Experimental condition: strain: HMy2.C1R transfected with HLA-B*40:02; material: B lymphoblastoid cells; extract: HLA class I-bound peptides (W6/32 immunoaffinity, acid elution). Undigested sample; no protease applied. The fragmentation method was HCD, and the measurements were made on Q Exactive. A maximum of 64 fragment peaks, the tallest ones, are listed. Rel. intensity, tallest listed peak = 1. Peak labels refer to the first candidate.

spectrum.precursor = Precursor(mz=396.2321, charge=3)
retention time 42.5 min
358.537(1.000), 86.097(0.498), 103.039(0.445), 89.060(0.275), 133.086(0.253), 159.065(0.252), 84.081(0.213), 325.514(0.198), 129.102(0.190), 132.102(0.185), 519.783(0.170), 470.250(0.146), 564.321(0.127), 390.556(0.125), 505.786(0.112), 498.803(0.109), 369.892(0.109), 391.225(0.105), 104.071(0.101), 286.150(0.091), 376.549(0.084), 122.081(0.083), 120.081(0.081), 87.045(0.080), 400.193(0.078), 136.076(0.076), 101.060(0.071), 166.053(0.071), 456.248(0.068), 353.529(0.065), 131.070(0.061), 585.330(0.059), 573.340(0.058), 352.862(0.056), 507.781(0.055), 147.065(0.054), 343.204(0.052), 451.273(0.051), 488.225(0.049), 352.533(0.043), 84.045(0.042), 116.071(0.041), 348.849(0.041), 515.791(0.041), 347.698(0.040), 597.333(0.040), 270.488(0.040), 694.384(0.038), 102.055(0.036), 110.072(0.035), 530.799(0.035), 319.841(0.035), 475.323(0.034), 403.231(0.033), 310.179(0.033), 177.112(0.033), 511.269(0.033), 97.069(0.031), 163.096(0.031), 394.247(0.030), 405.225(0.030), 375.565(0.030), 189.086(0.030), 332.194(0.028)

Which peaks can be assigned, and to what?
132.102 y1 +I
394.247 y6²⁺
451.273 y7²⁺ +N
515.791 y8²⁺ +E
286.150 b2 +RE
400.193 b3 +N
405.225 b6²⁺ +PRR
470.250 b7-NH3²⁺
519.783 b8-NH3²⁺
390.556 parent-NH3³⁺
84.045 immonium E-H2O
86.097 immonium L/I
102.055 immonium E
120.081 immonium F

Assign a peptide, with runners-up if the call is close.
RENPRRFVI - 99%

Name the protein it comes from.
Ribonucleoside-diphosphate reductase subunit M2 (RRM2, P31350), residues 74 to 82.

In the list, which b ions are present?
b2, b3 and b6.

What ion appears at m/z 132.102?
You are looking at y1 at m/z 132.102, which corresponds to the last residue (I), charge 1+.

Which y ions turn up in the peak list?
y1, y6, y7 and y8.